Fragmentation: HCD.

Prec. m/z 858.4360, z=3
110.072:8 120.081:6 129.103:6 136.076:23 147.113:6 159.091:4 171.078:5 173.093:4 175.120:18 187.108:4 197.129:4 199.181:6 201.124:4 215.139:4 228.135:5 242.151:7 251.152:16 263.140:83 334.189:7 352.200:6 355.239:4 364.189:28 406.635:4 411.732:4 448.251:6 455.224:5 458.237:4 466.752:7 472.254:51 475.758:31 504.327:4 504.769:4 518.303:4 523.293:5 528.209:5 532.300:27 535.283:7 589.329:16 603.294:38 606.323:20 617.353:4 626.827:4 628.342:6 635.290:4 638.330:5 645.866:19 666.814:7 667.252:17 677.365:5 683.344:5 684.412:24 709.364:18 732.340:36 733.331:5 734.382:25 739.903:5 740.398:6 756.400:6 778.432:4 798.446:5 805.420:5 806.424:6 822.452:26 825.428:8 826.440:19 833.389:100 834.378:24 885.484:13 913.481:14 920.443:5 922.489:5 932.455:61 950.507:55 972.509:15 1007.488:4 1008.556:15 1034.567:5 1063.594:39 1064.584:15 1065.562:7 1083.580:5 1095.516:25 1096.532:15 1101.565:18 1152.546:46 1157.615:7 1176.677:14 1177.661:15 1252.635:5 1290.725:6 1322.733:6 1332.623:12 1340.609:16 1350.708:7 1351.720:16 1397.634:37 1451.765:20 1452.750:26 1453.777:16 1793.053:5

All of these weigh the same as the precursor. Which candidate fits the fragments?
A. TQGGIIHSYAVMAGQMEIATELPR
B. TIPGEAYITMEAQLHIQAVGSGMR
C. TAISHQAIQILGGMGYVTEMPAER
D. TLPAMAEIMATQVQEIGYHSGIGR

C (TAISHQAIQILGGMGYVTEMPAER). The b and y ions that match come to 1 for A, 2 for B, 24 for C and 2 for D.

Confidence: 0.99
Explained peaks:
| m/z | ion |
|---|---|
| 110.072 | imm. H |
| 136.076 | imm. Y |
| 173.093 | b2 |
| 175.120 | y1 |
| 201.124 | IS internal |
| 228.135 | LGG internal |
| 242.151 | IQ internal |
| 263.140 | YV internal |
| 355.239 | IQI internal |
| 364.189 | YVT internal |
| 411.732 | b8^2 |
| 455.224 | y4-NH3 |
| 466.752 | b9-H2O^2 |
| 472.254 | y4 |
| 475.758 | b9^2 |
| 523.293 | b10-H2O^2 |
| 532.300 | b10^2 |
| 603.294 | y5 |
| 617.353 | b12^2 |
| 638.330 | b6 |
| 645.866 | b13^2 |
| 709.364 | b7 |
| 732.340 | y6 |
| 739.903 | b15^2 |
| 740.398 | b15^2+i |
| 805.420 | b8-NH3 |
| 822.452 | b8 |
| 833.389 | y7 |
| 932.455 | y8 |
| 950.507 | b9 |
| 1063.594 | b10 |
| 1095.516 | y9 |
| 1152.546 | y10 |
| 1176.677 | b11 |
| 1290.725 | b13 |
| 1340.609 | y12 |
| 1397.634 | y13 |